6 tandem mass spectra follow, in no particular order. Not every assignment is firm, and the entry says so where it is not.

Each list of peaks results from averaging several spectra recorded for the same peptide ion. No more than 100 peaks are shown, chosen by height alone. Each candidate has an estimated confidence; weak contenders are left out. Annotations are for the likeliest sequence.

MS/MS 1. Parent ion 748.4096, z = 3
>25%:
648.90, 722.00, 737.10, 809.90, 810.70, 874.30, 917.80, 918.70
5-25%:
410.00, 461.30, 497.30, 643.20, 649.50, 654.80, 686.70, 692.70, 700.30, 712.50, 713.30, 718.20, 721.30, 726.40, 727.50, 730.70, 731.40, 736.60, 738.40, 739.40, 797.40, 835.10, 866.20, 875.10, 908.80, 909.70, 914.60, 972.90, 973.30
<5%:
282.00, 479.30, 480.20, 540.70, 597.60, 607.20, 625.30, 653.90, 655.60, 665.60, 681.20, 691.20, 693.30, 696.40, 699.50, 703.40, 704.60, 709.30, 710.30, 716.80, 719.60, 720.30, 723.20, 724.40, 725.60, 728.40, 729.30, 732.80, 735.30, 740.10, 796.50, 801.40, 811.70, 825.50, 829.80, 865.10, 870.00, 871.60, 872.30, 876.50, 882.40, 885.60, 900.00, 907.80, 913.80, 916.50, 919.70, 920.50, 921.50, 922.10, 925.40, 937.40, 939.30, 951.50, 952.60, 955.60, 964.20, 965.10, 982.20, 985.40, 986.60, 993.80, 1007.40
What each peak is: y9 (951.50), y13^2+ (718.20), y15^2+ (809.90), y16^2+ (874.30), y17^2+ (917.80), y18^3+ (654.80), b5 (497.30), b6 (625.30), b7 (738.40), b7-17 (721.30), b7 isotope (739.40), y9 isotope (952.60)
Best hit: Q[Gln->pyro-Glu]GLQSQIAQILEGGQQLAHLK
Match confidence: firm, 99%
Modified residues: cyclisation to pyroglutamate on Q1

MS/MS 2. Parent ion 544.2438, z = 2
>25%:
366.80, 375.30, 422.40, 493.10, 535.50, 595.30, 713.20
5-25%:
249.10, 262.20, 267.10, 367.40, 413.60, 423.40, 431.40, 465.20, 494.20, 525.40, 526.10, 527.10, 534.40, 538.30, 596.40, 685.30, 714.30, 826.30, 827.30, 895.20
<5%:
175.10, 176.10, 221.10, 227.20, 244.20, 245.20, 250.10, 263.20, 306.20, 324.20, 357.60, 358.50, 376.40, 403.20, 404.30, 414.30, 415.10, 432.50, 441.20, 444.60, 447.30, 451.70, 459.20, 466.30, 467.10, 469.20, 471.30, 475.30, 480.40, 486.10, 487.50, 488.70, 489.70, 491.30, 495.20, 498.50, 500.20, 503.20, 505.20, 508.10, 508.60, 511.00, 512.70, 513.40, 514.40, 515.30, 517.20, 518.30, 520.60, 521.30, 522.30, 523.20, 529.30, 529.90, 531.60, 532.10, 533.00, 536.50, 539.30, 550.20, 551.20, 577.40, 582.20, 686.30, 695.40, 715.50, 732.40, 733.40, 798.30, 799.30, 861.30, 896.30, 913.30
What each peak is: y1 (175.10), y2 (262.20), y3 (375.30), y4 (538.30), y5 (595.30), y6 (732.40), y6^2+ (366.80), y7^2+ (431.40), b4 (493.10), b5 (550.20), b6 (713.20), b7 (826.30), b7^2+ (413.60), b8 (913.30), y2-17 (245.20), y4-17 (521.30), y7-18^2+ (422.40), b5-18 (532.10), a4 (465.20), a6 (685.30), a7 (798.30), parent-18^2+ (535.50), y3 isotope (376.40), b4 isotope (494.20), y4 isotope (539.30), b5 isotope (551.20), y5 isotope (596.40), y6 isotope (733.40), b7 isotope (827.30)
Best hit: Q[Gln->pyro-Glu]DEHGYISR
Match confidence: firm, 99%
Modified residues: cyclisation to pyroglutamate on Q1

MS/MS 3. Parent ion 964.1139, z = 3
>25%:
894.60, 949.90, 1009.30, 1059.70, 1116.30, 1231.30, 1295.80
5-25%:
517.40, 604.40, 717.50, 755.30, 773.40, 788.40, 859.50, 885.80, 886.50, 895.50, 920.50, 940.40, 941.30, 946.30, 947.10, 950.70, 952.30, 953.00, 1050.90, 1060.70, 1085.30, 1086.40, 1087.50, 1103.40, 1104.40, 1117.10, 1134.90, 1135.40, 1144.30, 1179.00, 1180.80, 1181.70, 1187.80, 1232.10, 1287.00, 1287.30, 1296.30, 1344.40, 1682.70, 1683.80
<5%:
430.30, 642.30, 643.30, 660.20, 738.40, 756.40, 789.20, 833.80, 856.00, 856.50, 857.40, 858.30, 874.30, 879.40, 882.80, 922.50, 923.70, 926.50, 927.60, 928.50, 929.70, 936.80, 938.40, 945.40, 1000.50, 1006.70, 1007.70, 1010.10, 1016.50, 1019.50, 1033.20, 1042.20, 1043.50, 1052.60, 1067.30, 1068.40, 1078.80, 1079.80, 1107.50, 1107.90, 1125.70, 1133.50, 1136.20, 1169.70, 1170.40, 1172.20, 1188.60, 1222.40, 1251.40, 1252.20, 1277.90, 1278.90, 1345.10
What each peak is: y6 (517.40), y7 (604.40), y8 (717.50), y10 (859.50), y11 (1019.50), y12 (1133.50), y19^2+ (894.60), y21^2+ (1009.30), y22^2+ (1059.70), y23^2+ (1116.30), y24^2+ (1180.80), y25^2+ (1231.30), y26^2+ (1295.80), b5 (660.20), b6 (773.40), b7 (874.30), b9 (1103.40), b16^2+ (879.40), b18^2+ (1016.50), b20^2+ (1087.50), b21^2+ (1144.30), b22^2+ (1187.80), b5-18 (642.30), b6-18 (755.30), b7-17 (857.40), y9 or y17^2+ (788.40), y19-18^2+ or y19-17^2+ (885.80), y20-17^2+ or y20-18^2+ (949.90), b9 isotope (1104.40)
Best hit: NWETEITTQPDGGKAENC[Carbamidomethyl]AALSGAANGK
Match confidence: firm, 99%
Modified residues: carbamidomethylation on C18

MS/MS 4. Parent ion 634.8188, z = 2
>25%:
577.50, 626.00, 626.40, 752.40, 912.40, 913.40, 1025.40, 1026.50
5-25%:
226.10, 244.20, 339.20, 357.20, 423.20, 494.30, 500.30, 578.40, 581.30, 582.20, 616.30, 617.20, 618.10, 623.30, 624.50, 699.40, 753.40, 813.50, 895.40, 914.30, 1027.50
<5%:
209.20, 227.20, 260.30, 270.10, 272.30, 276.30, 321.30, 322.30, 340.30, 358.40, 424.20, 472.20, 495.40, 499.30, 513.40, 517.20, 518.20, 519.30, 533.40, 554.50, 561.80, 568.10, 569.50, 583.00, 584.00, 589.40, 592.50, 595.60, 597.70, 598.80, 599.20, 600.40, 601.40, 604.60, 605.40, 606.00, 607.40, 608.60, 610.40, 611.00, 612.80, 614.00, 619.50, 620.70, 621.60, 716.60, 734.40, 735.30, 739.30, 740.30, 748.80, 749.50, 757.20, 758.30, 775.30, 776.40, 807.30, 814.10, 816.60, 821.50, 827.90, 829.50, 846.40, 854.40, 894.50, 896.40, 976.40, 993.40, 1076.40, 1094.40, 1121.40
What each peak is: y2 (276.30), y3 (423.20), y4 (494.30), y8 (912.40), y9 (1025.40), b2 (244.20), b3 (357.20), b5 (617.20), b7 (775.30), b8 (846.40), b9 (993.40), y8-17 (895.40), b2-18 (226.10), b3-18 (339.20), b7-17 (758.30), b9-17 (976.40), parent-18^2+ (626.00), b3 isotope (358.40), y3 isotope (424.20), y4 isotope (495.40), b5 isotope (618.10), b7 isotope (776.40), y8-17 isotope (896.40), y8 isotope (913.40), y9 isotope (1026.50)
Best hit: RSLPYGTAM[Oxidation]EK
Match confidence: firm, 99%
Modified residues: oxidation on M9

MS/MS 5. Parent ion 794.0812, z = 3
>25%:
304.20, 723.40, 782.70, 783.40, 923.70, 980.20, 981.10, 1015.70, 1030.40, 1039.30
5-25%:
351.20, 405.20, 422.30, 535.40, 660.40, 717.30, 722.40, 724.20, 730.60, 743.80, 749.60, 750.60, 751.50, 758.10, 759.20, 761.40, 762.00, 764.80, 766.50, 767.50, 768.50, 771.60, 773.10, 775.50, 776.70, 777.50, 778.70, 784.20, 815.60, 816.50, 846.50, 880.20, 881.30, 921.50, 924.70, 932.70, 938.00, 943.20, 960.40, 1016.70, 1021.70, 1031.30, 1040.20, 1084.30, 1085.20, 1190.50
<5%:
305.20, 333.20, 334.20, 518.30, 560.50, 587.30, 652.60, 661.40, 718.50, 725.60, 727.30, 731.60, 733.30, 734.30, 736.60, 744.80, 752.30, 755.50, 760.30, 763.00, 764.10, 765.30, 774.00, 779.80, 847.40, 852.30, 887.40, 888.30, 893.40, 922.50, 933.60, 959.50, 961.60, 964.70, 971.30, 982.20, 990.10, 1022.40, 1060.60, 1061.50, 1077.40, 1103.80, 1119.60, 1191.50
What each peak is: y2 (304.20), y5 (660.40), y7 (846.50), y8 (959.50), y9 (1119.60), y13^2+ (730.60), y15^2+ (815.60), y16^2+ (880.20), y17^2+ (923.70), y18^2+ (980.20), y19^2+ (1015.70), y20^2+ (1084.30), y21^3+ (761.40), b3 (351.20), b4 (422.30), b5 (535.40), b7 (751.50), b9 (921.50), b20^2+ (1039.30), y20^3+ or a7 (723.40), y5 isotope (661.40), y7 isotope (847.40)
Best hit: VNHALSEGLGVIAC[Carbamidomethyl]IGEKLDER
Match confidence: firm, 99%
Modified residues: carbamidomethylation on C14

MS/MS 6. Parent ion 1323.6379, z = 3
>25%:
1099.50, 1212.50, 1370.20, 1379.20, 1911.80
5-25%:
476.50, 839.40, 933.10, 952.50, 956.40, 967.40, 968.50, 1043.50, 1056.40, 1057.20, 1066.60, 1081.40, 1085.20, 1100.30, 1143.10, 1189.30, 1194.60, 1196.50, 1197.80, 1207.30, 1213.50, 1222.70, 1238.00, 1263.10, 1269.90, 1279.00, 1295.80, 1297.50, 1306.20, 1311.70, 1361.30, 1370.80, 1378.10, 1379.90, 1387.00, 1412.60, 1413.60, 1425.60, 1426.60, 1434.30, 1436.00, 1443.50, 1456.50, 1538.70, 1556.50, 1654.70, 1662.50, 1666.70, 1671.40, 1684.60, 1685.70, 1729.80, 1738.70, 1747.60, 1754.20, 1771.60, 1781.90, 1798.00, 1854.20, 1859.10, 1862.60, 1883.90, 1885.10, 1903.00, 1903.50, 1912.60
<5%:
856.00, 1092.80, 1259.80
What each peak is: y7 (839.40), y8 (968.50), y10 (1212.50), y11 (1311.70), y12 (1412.60), y14 (1654.70), y16 (1883.90), y18^2+ (1056.40), y20^2+ (1143.10), y21^2+ (1207.30), y25^2+ (1456.50), y29^2+ (1671.40), b12 (1443.50), b14 (1684.60), b15 (1771.60), b18^2+ (1043.50), b21^2+ (1222.70), b22^2+ (1279.00), b24^2+ (1379.20), b25^2+ (1436.00), b30^2+ (1747.60), b31^2+ (1798.00), b32^2+ (1862.60), b33^2+ (1911.80), y9-18 (1081.40), b11-17 (1297.50), b12-18 (1425.60), b13-18 (1538.70), b14-18 (1666.70), b19-18^2+ (1085.20), b24-18^2+ (1370.20), b33-18^2+ (1903.00), y9 or y19^2+ (1099.50), b12-17 or b25-18^2+ (1426.60), y10 isotope (1213.50), y12 isotope (1413.60), b14 isotope (1685.70), y16 isotope (1885.10)
Best hit: WVQTLSDQVQEELQSSQVTQELTVLMEDTM[Oxidation]TEVK
Match confidence: fair, 80%
Not ruled out: WVQTLSDQVQEELQSSQVTQELTVLM[Oxidation]EDTMTEVK (speculative, 10%)
Positional isomers that this scan does not fully resolve.

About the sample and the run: organism=Rattus norvegicus. The method of fragmentation was CID. Low-resolution MS/MS; allow 0.5 m/z on fragment masses.